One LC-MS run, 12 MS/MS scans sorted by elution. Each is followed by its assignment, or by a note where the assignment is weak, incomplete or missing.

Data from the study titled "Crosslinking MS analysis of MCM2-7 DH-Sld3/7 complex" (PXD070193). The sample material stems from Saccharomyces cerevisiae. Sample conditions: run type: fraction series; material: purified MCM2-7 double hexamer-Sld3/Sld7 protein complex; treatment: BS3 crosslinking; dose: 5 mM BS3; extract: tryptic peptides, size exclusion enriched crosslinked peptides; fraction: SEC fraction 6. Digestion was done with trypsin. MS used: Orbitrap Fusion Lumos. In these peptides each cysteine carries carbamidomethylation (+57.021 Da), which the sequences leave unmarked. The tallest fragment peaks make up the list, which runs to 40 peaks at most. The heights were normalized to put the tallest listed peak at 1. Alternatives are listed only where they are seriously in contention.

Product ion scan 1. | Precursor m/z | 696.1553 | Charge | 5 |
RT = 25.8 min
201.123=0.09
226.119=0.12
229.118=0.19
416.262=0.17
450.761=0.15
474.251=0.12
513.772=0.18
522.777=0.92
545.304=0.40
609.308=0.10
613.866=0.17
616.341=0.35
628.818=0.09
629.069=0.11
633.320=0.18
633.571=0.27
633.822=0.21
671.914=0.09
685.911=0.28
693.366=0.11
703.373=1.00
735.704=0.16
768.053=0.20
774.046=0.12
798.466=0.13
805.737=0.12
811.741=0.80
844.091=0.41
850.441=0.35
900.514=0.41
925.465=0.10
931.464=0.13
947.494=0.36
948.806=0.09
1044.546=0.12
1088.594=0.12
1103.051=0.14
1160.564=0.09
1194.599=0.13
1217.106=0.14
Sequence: IDTELASHIVDLHM(ox)KRDEAIEPPFSAEQLR
Assignment confidence: 90%
Matched intensity: 62%
Residues whose order the peaks leave open: I1-D2, T3-D11, L12-E21, Q28-R30
Peak assignments: 201.123 is a2 | 229.118 is b2 | 416.262 is y3 | 474.251 is y8^2 | 513.772 is y9-18^2 | 522.777 is y9^2 | 545.304 is y4 | 616.341 is y5 | 703.373 is y6 | 811.741 is b21^3 | 844.091 is b22^3 | 850.441 is y7 | 925.465 is b24^3 | 947.494 is y8 | 1044.546 is y9 | 1194.599 is b11 | 1217.106 is b21^2

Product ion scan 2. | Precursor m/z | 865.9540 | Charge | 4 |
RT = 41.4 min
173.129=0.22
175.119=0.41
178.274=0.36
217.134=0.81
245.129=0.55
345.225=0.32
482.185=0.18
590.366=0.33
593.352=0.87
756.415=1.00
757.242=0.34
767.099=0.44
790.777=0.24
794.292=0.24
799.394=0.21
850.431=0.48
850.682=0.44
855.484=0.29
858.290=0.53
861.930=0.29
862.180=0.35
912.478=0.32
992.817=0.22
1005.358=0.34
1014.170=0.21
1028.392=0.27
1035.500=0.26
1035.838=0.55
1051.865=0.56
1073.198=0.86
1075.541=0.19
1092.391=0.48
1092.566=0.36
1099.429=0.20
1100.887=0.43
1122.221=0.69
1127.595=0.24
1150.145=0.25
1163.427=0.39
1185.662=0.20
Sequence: SLGAGGM(ox)NQSNSNTLIGFKTLILGNTVYPLHAR
Assignment confidence: 60%
Peak assignments: 173.129 is a2 | 175.119 is y1 | 593.352 is y5 | 756.415 is y6 | 855.484 is y7 | 1127.595 is y10

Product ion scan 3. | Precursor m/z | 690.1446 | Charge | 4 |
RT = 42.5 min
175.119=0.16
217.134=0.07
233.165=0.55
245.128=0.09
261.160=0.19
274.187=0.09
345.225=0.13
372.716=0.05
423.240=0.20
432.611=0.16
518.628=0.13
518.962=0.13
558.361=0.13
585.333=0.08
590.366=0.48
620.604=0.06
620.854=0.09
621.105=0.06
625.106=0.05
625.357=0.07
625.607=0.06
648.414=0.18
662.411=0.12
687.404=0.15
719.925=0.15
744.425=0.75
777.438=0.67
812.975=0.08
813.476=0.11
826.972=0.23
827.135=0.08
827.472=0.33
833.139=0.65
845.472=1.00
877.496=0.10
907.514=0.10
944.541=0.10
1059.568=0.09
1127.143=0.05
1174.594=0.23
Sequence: unidentified

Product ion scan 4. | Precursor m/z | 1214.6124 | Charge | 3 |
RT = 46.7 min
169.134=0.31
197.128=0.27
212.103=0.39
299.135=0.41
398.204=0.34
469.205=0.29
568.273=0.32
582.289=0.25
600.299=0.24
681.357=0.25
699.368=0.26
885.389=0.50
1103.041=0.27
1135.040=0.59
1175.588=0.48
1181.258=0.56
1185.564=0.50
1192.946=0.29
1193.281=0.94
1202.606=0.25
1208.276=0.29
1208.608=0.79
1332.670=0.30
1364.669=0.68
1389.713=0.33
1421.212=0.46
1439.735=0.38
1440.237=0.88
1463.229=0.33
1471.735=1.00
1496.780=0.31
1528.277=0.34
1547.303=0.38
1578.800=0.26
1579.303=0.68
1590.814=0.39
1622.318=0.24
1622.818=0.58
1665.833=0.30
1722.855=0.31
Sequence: no reliable match

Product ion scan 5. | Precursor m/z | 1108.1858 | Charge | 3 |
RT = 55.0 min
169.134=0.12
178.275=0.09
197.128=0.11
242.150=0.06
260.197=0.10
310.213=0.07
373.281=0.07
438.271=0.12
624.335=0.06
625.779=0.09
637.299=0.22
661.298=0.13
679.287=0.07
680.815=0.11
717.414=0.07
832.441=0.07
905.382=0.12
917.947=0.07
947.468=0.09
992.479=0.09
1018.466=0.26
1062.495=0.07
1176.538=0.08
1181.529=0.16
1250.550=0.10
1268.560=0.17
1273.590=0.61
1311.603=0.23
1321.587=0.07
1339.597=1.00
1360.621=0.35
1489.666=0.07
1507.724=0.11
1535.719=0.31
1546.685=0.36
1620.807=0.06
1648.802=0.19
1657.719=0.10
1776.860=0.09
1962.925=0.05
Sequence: (ac)-MSFDRPEIYSAPVLQGESPNDDDNTEIIK
Assignment confidence: 99%
Matched intensity: 98%
Residues whose order the peaks leave open: M1-R5, P6-E7, P12-V13, N24-E26, I28-K29
Peak assignments: 169.134 is int(PV-28) | 197.128 is int(PV) | 242.150 is int(LQ) | 260.197 is y2 | 310.213 is int(PVL) | 373.281 is y3 | 438.271 is int(PVLQ) | 624.335 is int(PVLQGE) | 625.779 is b10-18^2 | 637.299 is y11^2 | 661.298 is b11-18^2 | 679.287 is b5 | 680.815 is y12^2 | 717.414 is y6 | 832.441 is y7 | 905.382 is b7 | 947.468 is y8 | 992.479 is y18^2 | 1018.466 is b8 | 1062.495 is y9 | 1176.538 is y10 | 1181.529 is b9 | 1250.550 is b10-18 | 1268.560 is b10 | 1273.590 is y11 | 1311.603 is a11 | 1321.587 is b11-18 | 1339.597 is b11 | 1360.621 is y12 | 1489.666 is y13 | 1507.724 is a13 | 1535.719 is b13 | 1546.685 is y14 | 1620.807 is a14 | 1648.802 is b14 | 1657.719 is y15-17 | 1776.860 is b15 | 1962.925 is b17

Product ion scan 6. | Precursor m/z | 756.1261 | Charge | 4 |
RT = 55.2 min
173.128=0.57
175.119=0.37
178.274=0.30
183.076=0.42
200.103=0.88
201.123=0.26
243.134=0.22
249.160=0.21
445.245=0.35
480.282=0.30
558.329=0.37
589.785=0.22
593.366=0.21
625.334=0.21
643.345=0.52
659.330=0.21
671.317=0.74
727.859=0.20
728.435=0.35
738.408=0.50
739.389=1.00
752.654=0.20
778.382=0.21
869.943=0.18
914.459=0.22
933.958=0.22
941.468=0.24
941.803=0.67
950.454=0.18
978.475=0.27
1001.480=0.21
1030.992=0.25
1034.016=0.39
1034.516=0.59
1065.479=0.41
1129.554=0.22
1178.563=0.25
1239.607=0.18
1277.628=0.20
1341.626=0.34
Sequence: AQIEFMKIYDLNTIYIDYQHLSM(ox)R
Assignment confidence: 90%
Matched intensity: 45%
Residues whose order the peaks leave open: A1-Q2, I3-I8, Y9-D10, L11-N12, Y18-Q19, H20-M23
Peak assignments: 175.119 is y1 | 183.076 is b2-17 | 200.103 is b2 | 589.785 is y9^2 | 659.330 is y5 | 671.317 is y10^2 | 727.859 is y11^2 | 778.382 is y12^2 | 941.468 is y22^3 | 941.803 is y22^3 iso1 | 950.454 is y7 | 1001.480 is y8-64 | 1030.992 is y16^2 | 1065.479 is y8 | 1178.563 is y9 | 1239.607 is b10 | 1277.628 is y10-64 | 1341.626 is y10

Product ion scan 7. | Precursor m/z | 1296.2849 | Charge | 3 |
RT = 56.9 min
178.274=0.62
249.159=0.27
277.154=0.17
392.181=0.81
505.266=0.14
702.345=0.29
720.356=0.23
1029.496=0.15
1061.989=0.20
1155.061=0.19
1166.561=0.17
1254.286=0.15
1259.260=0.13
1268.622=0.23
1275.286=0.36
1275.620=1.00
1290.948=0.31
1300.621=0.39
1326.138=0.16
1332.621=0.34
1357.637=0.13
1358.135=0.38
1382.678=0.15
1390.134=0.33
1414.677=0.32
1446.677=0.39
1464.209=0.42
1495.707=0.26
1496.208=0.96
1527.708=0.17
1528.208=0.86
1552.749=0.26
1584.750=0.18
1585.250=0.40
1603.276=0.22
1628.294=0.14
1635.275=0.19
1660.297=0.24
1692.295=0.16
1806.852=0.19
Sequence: IYDLNTIYIDYQHLSM(ox)RENGALAM(ox)AISEQYYR
Assignment confidence: 60%
Peak assignments: 249.159 is a2 | 277.154 is b2 | 392.181 is b3 | 505.266 is b4 | 702.345 is b6-18 | 720.356 is b6 | 1029.496 is y8 | 1414.677 is y12-17 | 1495.707 is y25-64^2 | 1527.708 is y25^2 | 1584.750 is y14-18

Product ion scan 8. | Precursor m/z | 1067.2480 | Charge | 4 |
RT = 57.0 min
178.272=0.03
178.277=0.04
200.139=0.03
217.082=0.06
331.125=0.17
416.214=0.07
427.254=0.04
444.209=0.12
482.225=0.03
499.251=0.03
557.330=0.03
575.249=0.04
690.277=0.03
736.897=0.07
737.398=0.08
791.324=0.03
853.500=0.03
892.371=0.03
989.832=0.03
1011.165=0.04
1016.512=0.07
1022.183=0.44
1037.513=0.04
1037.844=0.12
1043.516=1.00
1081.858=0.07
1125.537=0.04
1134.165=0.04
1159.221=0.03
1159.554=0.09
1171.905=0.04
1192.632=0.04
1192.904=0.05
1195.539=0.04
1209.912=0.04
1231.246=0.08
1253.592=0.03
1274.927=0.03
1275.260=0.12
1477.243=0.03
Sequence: SENLMDTTMDPPSSM(ox)NDALREVVEDETELFPPNLTRR
Assignment confidence: 45%
Other candidates: SENLMDTTM(ox)DPPSSMNDALREVVEDETELFPPNLTRR (45%)
The fragments leave the site open.
Peak assignments (first sequence): 217.082 is b2 | 331.125 is b3 | 416.214 is a4 | 427.254 is y7^2 | 444.209 is b4 | 557.330 is y9^2 | 575.249 is b5 | 690.277 is b6 | 736.897 is y12^2 | 737.398 is y12^2 iso1 | 791.324 is b7 | 853.500 is y7 | 892.371 is b8 | 1011.165 is y26^3 | 1043.516 is y27^3 | 1081.858 is y28^3 | 1125.537 is y29^3 | 1159.221 is y30^3 | 1159.554 is y30^3 iso1 | 1192.632 is y20^2 | 1192.904 is y31^3 | 1231.246 is y32^3 | 1274.927 is y33^3 | 1275.260 is y33^3 iso1

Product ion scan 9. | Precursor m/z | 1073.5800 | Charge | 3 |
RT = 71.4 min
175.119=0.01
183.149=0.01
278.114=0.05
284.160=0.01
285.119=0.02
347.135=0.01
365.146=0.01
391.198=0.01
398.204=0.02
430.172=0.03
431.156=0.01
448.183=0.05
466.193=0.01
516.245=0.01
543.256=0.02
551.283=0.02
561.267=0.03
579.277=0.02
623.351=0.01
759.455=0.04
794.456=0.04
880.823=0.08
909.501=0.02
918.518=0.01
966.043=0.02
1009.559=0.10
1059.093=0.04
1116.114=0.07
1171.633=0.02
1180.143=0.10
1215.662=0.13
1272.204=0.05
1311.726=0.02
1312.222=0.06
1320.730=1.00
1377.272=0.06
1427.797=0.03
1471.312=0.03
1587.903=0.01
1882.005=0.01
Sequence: YNSTLPLAQNVSLTEPILSRFDILCVVR
Assignment confidence: 99%
Matched intensity: 88%
Residues whose order the peaks leave open: Y1-N2, T14-E15, P16-D22, I23-V27
Peak assignments: 175.119 is y1 | 278.114 is b2 | 347.135 is b3-18 | 365.146 is b3 | 448.183 is b4-18 | 466.193 is b4 | 551.283 is a5 | 561.267 is b5-18 | 579.277 is b5 | 623.351 is int(PLAQNV) | 759.455 is y6 | 794.456 is y13^2 | 909.501 is y15^2 | 966.043 is y16^2 | 1009.559 is y17^2 | 1059.093 is y18^2 | 1116.114 is y19^2 | 1171.633 is y20-17^2 | 1180.143 is y20^2 | 1215.662 is y21^2 | 1272.204 is y22^2 | 1311.726 is y23-18^2 | 1312.222 is y23-17^2 | 1320.730 is y23^2 | 1377.272 is y24^2 | 1427.797 is y25^2 | 1471.312 is y26^2 | 1587.903 is y13

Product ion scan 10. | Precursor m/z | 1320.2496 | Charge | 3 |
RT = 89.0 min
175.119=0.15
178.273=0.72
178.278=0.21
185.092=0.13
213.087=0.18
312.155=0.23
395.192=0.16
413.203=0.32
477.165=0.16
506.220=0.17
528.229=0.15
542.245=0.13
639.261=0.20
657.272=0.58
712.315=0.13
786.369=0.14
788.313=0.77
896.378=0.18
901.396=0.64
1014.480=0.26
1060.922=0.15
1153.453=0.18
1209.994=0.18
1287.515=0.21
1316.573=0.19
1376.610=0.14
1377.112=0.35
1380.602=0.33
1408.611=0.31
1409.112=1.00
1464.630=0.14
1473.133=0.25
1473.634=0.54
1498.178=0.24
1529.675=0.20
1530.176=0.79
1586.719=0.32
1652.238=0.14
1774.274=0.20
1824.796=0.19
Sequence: DPVTDEMILEGGALVLADNGICCIDEFDKM(ox)DESDR
Assignment confidence: 90%
Matched intensity: 68%
Residues whose order the peaks leave open: D1-P2, G11-V15, A17-D25, E26-D28, K29-D31, E32-D34
Peak assignments: 175.119 is y1 | 185.092 is a2 | 213.087 is b2 | 312.155 is b3 | 395.192 is b4-18 | 413.203 is b4 | 477.165 is int(TDEM) | 506.220 is y4 | 528.229 is b5 | 542.245 is int(PVTDE) | 639.261 is b6-18 | 657.272 is b6 | 788.313 is b7 | 896.378 is y7 | 901.396 is b8 | 1014.480 is b9 | 1153.453 is y19^2 | 1209.994 is y20^2 | 1287.515 is y10 | 1376.610 is y25-64^2 | 1377.112 is y25-64^2 iso1 | 1408.611 is y25^2 | 1409.112 is y25^2 iso1 | 1464.630 is y26-17^2 | 1473.133 is y26^2 | 1473.634 is y26^2 iso1 | 1529.675 is y27^2

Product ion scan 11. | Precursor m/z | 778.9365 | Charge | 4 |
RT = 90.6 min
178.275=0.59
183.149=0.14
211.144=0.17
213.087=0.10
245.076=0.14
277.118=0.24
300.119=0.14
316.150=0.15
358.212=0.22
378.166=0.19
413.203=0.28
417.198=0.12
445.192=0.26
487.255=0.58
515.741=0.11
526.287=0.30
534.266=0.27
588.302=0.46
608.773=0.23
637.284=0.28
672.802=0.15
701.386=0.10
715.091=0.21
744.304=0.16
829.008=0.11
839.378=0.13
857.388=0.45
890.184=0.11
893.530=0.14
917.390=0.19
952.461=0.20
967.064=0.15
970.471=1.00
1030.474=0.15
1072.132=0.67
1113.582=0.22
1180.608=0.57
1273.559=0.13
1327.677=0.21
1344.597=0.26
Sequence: LSDEPSDIIPLFETAITQVAKRISILSR
Assignment confidence: 90%
Matched intensity: 73%
Residues whose order the peaks leave open: L1-D3, P5-D7, P10-L11, T14-R28
Peak assignments: 183.149 is int(IP-28) | 211.144 is int(IP) | 245.076 is int(DE) | 277.118 is int(FE) | 300.119 is int(PSD) | 316.150 is b3 | 358.212 is y3-17 | 378.166 is int(FET) | 413.203 is int(PSDI) | 417.198 is a4 | 445.192 is b4 | 487.255 is int(PLFE) | 526.287 is int(PSDII) | 588.302 is int(PLFET) | 715.091 is y19^3 | 744.304 is b7 | 829.008 is y15^2 | 839.378 is b8-18 | 857.388 is b8 | 890.184 is y24^3 | 893.530 is y16^2 | 952.461 is b9-18 | 967.064 is y17^2 | 970.471 is b9 | 1072.132 is y19^2 | 1180.608 is b11 | 1327.677 is b12

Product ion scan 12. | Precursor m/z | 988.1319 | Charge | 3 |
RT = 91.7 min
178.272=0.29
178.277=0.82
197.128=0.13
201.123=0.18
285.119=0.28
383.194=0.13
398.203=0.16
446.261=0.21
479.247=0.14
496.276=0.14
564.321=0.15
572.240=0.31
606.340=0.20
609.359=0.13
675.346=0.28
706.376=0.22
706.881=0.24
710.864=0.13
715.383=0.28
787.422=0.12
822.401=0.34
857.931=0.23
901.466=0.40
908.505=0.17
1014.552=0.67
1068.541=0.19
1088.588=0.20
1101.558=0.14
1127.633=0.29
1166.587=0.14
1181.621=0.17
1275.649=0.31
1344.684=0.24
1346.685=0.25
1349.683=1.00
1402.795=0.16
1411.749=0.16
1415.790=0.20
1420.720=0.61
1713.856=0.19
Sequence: (ac)-MDSPVLQSAYDPSGQYLCYVTVALDK
Assignment confidence: 90%
Matched intensity: 14%
Residues whose order the peaks leave open: M1-V5, L6-D11, P12-Q15, Y19-V22, A23-K26
Peak assignments: 446.261 is y4 | 572.240 is b5 | 908.505 is y8 | 1068.541 is y9 | 1181.621 is y10 | 1344.684 is y11 | 1713.856 is y15